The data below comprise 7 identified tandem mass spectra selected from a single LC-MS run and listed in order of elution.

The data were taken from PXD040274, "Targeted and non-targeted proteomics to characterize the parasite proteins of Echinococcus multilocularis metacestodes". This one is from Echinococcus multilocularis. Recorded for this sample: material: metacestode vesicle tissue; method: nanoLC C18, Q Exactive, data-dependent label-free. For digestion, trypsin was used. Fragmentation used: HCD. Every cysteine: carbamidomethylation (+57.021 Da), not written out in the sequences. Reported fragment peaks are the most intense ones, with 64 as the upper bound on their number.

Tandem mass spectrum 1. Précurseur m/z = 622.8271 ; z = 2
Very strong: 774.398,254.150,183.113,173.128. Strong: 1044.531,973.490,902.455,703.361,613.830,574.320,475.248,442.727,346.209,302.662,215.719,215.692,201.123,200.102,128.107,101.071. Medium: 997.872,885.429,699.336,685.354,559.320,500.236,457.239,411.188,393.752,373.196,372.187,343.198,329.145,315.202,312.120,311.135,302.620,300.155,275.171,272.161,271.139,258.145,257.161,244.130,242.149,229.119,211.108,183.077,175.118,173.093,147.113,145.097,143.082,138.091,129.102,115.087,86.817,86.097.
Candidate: VTAAQAEVEAQK
Reliability: 0.99
Elemental formula: C52H89N15O20
Backbone bonds with an ion: 10 of 11
Explained peaks:
m/z 183.11: b2-H2O
m/z 774.40: y7
m/z 254.15: b3-H2O
m/z 173.13: a2
m/z 201.12: b2
m/z 1044.53: y10
m/z 346.21: y3
m/z 703.36: y6
m/z 973.49: y9
m/z 475.25: y4
m/z 574.32: y5
m/z 200.10: internal-AQ
m/z 902.46: y8
m/z 101.07: imm(Q)
m/z 442.73: y8-H2O 2+
m/z 173.09: internal-TA
m/z 885.43: y8-NH3
m/z 143.08: internal-AA
m/z 145.10: internal-TA-CO
m/z 147.11: y1
m/z 271.14: internal-AAQ
m/z 275.17: y2
m/z 129.10: y1-H2O
m/z 315.20: a4
m/z 272.16: b3
m/z 115.09: internal-AA-CO
m/z 343.20: b4
m/z 244.13: internal-TAA
m/z 329.15: internal-QAE
m/z 311.14: internal-QAE-H2O
m/z 685.35: y6-H2O
m/z 257.16: y2-H2O
m/z 457.24: y4-H2O
m/z 211.11: internal-EV-H2O
m/z 300.16: internal-AEV
m/z 258.15: y2-NH3
m/z 372.19: internal-TAAQ
m/z 229.12: internal-EV

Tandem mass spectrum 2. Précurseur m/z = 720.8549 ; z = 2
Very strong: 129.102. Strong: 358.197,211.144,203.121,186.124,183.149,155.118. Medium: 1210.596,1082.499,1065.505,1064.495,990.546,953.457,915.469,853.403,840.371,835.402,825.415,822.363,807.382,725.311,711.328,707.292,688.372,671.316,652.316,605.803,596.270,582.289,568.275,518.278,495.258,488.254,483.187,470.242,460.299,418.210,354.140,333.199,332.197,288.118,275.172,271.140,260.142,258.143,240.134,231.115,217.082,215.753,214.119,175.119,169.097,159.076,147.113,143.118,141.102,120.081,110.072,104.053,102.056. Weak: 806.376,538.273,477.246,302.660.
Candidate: VMKEIEESHPLE
Reliability: 0.99
Elemental formula: C62H101N15O22S
Backbone bonds with an ion: 9 of 11
Explained peaks:
m/z 358.20: y3
m/z 203.12: a2
m/z 110.07: imm(H)
m/z 488.25: b4
m/z 953.46: y8
m/z 1082.50: y9
m/z 840.37: y7
m/z 605.80: y10 2+
m/z 1210.60: y10
m/z 231.12: b2
m/z 104.05: imm(M)
m/z 582.29: y5
m/z 1065.51: b9-H2O
m/z 711.33: y6
m/z 495.26: y4
m/z 483.19: internal-EESH
m/z 1064.50: y9-H2O
m/z 470.24: b4-H2O
m/z 822.36: y7-H2O
m/z 102.06: imm(E)
m/z 354.14: internal-ESH
m/z 671.32: y11 2+
m/z 477.25: y4-H2O

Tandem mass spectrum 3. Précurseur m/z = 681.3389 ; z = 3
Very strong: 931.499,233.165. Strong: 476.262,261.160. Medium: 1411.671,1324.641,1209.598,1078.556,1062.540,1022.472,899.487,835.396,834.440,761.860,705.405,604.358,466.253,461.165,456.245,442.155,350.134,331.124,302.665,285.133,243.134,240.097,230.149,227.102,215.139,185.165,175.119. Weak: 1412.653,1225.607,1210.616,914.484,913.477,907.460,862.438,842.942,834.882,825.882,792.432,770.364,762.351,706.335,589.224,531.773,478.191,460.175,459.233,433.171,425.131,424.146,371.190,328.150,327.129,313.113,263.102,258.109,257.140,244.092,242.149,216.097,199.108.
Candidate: LFIEQSDFMPETKPGFR
Reliability: 0.99
Elemental formula: C94H140N22O27S
Backbone bonds with an ion: 13 of 16
Explained peaks:
m/z 931.50: y8
m/z 233.17: a2
m/z 261.16: b2
m/z 476.26: y4
m/z 466.25: y8 2+
m/z 215.14: internal-IE-CO
m/z 705.41: y6
m/z 243.13: internal-IE
m/z 1062.54: y9
m/z 350.13: internal-SDF
m/z 175.12: y1
m/z 1209.60: y10
m/z 240.10: internal-EQ-H2O
m/z 834.44: y7
m/z 604.36: y5
m/z 1411.67: y12
m/z 227.10: internal-PE
m/z 761.86: y13-NH3 2+
m/z 456.25: internal-PETK
m/z 1324.64: y11
m/z 331.12: internal-QSD
m/z 230.15: internal-TK
m/z 914.48: y8-NH3
m/z 258.11: internal-EQ
m/z 371.19: internal-IEQ
m/z 825.88: y14-H2O 2+
m/z 706.34: y12 2+
m/z 328.15: internal-PET
m/z 216.10: internal-QS
m/z 531.77: y9 2+
m/z 263.10: internal-DF
m/z 199.11: internal-PE-CO
m/z 770.36: y13 2+
m/z 459.23: y4-NH3
m/z 478.19: internal-QSDF
m/z 913.48: y8-H2O
m/z 313.11: internal-QSD-H2O
m/z 834.88: y14 2+

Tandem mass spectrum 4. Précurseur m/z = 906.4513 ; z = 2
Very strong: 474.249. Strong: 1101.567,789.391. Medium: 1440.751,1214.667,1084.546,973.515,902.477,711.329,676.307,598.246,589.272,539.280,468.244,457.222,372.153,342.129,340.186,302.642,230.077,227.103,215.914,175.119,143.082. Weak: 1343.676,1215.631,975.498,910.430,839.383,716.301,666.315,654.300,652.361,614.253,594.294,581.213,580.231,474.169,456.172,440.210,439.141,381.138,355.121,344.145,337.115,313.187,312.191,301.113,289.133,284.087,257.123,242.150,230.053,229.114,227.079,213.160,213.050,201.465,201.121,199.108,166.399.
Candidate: AANDPEIQAILSDPAMR
Reliability: 0.99
Elemental formula: C76H126N22O27S
Backbone bonds with an ion: 12 of 16
Explained peaks:
m/z 474.25: y4
m/z 1101.57: y10
m/z 789.39: y7
m/z 227.10: internal-PE
m/z 973.52: y9
m/z 902.48: y8
m/z 676.31: y6
m/z 1440.75: y13
m/z 372.15: b4
m/z 175.12: y1
m/z 1214.67: y11
m/z 340.19: internal-PEI
m/z 230.08: internal-ND
m/z 143.08: b2
m/z 711.33: b7
m/z 1084.55: y10-NH3
m/z 468.24: internal-PEIQ
m/z 342.13: internal-DPE
m/z 598.25: b6
m/z 539.28: internal-PEIQA
m/z 457.22: y4-NH3
m/z 589.27: y5
m/z 199.11: internal-PE-CO
m/z 257.12: b3
m/z 301.11: internal-AND
m/z 313.19: internal-IQA
m/z 201.12: internal-LS
m/z 652.36: internal-PEIQAI
m/z 839.38: b8
m/z 456.17: internal-NDPE
m/z 580.23: b6-H2O
m/z 355.12: b4-NH3
m/z 289.13: y2-NH3
m/z 581.21: b6-NH3
m/z 910.43: b9
m/z 242.15: internal-IQ

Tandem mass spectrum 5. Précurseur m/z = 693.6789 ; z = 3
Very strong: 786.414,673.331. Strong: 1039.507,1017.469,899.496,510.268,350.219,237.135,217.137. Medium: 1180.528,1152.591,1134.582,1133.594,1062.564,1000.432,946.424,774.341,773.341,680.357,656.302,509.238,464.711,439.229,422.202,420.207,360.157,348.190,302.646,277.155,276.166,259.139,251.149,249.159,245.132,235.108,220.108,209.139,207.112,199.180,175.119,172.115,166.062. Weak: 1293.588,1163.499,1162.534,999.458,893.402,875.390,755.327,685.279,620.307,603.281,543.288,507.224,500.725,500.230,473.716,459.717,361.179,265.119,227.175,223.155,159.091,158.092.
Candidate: MLDDKGNTAAYLLYAYTR
Reliability: 0.99
Elemental formula: C93H143N23O29S
Backbone bonds with an ion: 14 of 17
Explained peaks:
m/z 673.33: y5
m/z 786.41: y6
m/z 510.27: y4
m/z 217.14: a2
m/z 899.50: y7
m/z 1017.47: b10
m/z 439.23: y3
m/z 175.12: y1
m/z 249.16: internal-YL-CO
m/z 1133.59: y9
m/z 1062.56: y8
m/z 1180.53: b11
m/z 235.11: internal-AY
m/z 245.13: b2
m/z 259.14: y2-NH3
m/z 277.16: internal-YL
m/z 207.11: internal-AY-CO
m/z 360.16: b3
m/z 348.19: internal-AYL
m/z 1000.43: b10-NH3
m/z 276.17: y2
m/z 422.20: y3-NH3
m/z 199.18: internal-LL-CO
m/z 946.42: b9
m/z 464.71: b9-H2O 2+
m/z 774.34: b7
m/z 509.24: b10 2+
m/z 656.30: y5-NH3
m/z 603.28: b5
m/z 500.73: b10-NH3 2+
m/z 999.46: b10-H2O
m/z 473.72: b9 2+
m/z 1163.50: b11-NH3
m/z 158.09: y1-NH3
m/z 500.23: b10-H2O 2+
m/z 875.39: b8
m/z 1162.53: b11-H2O
m/z 227.18: internal-LL
m/z 265.12: internal-YT

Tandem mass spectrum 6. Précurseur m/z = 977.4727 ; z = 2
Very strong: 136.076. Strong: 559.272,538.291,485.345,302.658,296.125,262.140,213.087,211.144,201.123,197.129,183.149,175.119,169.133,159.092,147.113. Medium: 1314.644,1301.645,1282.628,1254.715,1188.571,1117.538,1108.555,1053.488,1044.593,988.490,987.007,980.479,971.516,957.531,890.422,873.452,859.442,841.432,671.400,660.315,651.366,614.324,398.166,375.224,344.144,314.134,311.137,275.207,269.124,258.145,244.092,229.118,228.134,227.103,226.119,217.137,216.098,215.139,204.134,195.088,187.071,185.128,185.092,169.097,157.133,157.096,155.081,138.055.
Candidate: VEDPSGSMQQMLLYLDK
Reliability: 0.90
Elemental formula: C84H136N20O29S2
Backbone bonds with an ion: 7 of 16
Explained peaks:
m/z 136.08: imm(Y)
m/z 201.12: a2
m/z 147.11: y1
m/z 538.29: y4
m/z 262.14: y2
m/z 651.37: y5
m/z 229.12: b2
m/z 375.22: y3
m/z 344.14: b3

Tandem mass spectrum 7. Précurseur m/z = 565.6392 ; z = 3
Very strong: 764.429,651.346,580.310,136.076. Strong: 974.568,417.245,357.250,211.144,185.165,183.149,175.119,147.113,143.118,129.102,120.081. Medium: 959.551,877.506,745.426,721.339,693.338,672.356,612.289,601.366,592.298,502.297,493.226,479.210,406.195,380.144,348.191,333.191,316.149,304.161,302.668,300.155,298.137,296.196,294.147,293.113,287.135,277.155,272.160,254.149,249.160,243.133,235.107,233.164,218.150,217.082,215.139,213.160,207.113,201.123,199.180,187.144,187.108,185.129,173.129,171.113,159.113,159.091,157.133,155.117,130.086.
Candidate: VSEYIEPIIAYIER
Reliability: 0.99
Elemental formula: C79H123N17O24
Backbone bonds with an ion: 12 of 13
Explained peaks:
m/z 651.35: y5
m/z 764.43: y6
m/z 136.08: imm(Y)
m/z 580.31: y4
m/z 175.12: y1
m/z 183.15: internal-PI-CO
m/z 974.57: y8
m/z 417.25: y3
m/z 211.14: internal-PI
m/z 249.16: internal-YI-CO
m/z 380.14: internal-SEY
m/z 721.34: b6
m/z 243.13: internal-IE
m/z 217.08: internal-SE
m/z 298.14: b3-H2O
m/z 479.21: b4
m/z 277.16: internal-YI
m/z 215.14: internal-IE-CO
m/z 157.13: internal-IA-CO
m/z 235.11: internal-AY
m/z 185.13: internal-IA
m/z 159.11: a2
m/z 304.16: y2
m/z 207.11: internal-AY-CO
m/z 493.23: internal-SEYI
m/z 316.15: b3
m/z 287.14: y2-NH3
m/z 187.11: b2
m/z 406.20: internal-EYI
m/z 348.19: internal-IAY
m/z 877.51: y7
m/z 592.30: b5
m/z 293.11: internal-EY